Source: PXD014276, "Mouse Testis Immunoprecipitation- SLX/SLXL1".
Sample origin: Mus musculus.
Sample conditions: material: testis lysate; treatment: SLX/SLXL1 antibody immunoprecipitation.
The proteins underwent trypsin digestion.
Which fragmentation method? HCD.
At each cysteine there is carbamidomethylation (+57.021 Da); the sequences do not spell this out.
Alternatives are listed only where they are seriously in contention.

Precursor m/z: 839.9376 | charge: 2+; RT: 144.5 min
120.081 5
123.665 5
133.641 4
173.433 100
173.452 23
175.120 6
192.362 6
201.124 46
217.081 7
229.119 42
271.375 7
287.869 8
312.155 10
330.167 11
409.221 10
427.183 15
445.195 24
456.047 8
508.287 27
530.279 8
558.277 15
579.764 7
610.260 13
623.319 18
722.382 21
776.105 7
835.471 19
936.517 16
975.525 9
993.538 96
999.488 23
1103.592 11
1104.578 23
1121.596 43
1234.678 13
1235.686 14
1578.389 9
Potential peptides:
  DLTDLQGTIVDVFSR, 99%
Mods: none; Elemental formula: C73H119N19O26; Monoisotopic mass: 1677.8574 Da; Precursor error: +2.0 ppm; Explained intensity: 69%; Species: Mus musculus; Stretches of unproven order: D1-L2, F13-S14
Fragment annotation:
120.081 5 imm. F
123.665 5 unknown
133.641 4 unknown
173.433 100 unknown
173.452 23 unknown
175.120 6 y1
192.362 6 unknown
201.124 46 a2
217.081 7 TD internal
229.119 42 b2
271.375 7 unknown
287.869 8 unknown
312.155 10 b3-18
330.167 11 b3
409.221 10 y3
427.183 15 b4-18
445.195 24 b4
456.047 8 unknown
508.287 27 y4
530.279 8 unknown
558.277 15 b5
579.764 7 unknown
610.260 13 unknown
623.319 18 y5
722.382 21 y6
776.105 7 unknown
835.471 19 y7
936.517 16 y8
975.525 9 y9-18
993.538 96 y9
999.488 23 unknown
1103.592 11 y10-18
1104.578 23 y10-17
1121.596 43 y10
1234.678 13 y11
1235.686 14 y11 isotope
1578.389 9 unknown